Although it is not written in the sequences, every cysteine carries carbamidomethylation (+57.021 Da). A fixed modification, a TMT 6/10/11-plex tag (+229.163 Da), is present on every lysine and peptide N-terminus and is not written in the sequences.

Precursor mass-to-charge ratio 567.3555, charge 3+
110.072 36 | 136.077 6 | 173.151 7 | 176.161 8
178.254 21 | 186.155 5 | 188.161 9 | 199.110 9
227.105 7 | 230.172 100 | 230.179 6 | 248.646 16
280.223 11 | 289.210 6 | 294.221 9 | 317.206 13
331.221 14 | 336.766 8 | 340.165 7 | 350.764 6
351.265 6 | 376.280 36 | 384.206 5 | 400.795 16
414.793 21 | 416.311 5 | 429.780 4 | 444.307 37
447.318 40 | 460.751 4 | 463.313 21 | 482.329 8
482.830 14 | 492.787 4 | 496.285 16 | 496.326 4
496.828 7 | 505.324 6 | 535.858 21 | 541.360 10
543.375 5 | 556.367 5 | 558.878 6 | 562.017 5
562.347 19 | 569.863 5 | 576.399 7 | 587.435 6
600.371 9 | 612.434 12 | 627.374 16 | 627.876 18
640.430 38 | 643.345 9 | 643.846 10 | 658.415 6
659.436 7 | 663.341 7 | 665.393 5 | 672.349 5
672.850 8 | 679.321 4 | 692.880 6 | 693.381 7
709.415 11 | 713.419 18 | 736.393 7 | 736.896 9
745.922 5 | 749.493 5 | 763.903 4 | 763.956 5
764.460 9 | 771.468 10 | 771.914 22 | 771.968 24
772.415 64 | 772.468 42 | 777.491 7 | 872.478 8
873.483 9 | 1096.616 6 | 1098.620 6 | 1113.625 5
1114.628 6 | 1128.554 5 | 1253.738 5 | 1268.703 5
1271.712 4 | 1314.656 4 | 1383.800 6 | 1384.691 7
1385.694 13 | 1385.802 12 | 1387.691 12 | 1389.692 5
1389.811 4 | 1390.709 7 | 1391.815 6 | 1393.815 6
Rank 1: KLQYFDAK (99%)
Modified residues: only the fixed ones; Error: +10.0 ppm; Intensity explained: 28%; Backbone bonds with an ion: 7 of 7; Protein: Transcriptional regulator, TetR family (Dhaf_4675, B8FXS1); Taxon: Desulfitobacterium hafniense
Peaks accounted for:
| m/z | ion |
|---|---|
| 376.280 | y1 |
| 447.318 | y2 |
| 562.347 | y3 |
| 709.415 | y4 |
| 872.478 | y5 |
| 1113.625 | y7 |
| 587.435 | b1 |
| 294.221 | b1^2+ |
| 350.764 | b2^2+ |
| 414.793 | b3^2+ |
| 496.326 | b4^2+ |
| 569.863 | b5^2+ |
| 1253.738 | b6 |
| 627.374 | b6^2+ |
| 136.077 | imm. Y |
| 230.172 | cleaved tag |
| 627.876 | b6^2+ iso1 |
| 873.483 | y5 iso1 |
| 1114.628 | y7 iso1 |

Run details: The specimen is from Desulfitobacterium hafniense DCB-2. Recorded for this sample: strain: DCB-2; material: cells; extract: OFF-Gel peptide fraction; fraction: 11. For digestion, trypsin was used. Instrument: Orbitrap Fusion Lumos; fragmentation: HCD.